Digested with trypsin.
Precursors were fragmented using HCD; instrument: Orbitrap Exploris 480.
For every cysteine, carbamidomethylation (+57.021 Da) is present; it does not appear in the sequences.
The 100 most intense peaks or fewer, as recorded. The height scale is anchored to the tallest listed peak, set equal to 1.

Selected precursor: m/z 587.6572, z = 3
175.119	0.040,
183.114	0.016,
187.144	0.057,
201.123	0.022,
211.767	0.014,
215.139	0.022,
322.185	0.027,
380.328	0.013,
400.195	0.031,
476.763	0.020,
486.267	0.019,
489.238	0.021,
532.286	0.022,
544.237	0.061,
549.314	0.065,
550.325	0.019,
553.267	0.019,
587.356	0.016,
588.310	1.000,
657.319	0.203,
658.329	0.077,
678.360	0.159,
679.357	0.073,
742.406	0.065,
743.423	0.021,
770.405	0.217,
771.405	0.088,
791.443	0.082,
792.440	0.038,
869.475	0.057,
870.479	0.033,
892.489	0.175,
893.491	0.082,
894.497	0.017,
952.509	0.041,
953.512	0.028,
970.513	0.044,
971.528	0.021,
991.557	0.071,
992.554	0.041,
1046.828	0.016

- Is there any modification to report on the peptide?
  No, none.

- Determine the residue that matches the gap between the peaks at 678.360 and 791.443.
  A difference of 113.083 is observed; it matches leucine or isoleucine (L/I), residue mass 113.084.

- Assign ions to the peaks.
  175.12  y1
183.11  internal-VT-18
187.14  internal-TI-28
201.12  internal-VT
215.14  internal-TI
322.19  y2
476.76  b8-18^2+
532.29  y4-17
544.24  b4
549.31  y4
657.32  b5
678.36  y5
679.36  y5 isotope
742.41  a6
770.41  b6
771.41  b6 isotope
791.44  y6
792.44  y6 isotope
869.48  b7
870.48  b7 isotope
892.49  y7
893.49  y7 isotope
894.50  y7 2nd isotope
952.51  b8-18
953.51  b8-18 isotope
970.51  b8
991.56  y8
992.55  y8 isotope

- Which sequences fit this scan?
  REEELIVTIENIFR
Reliability: secure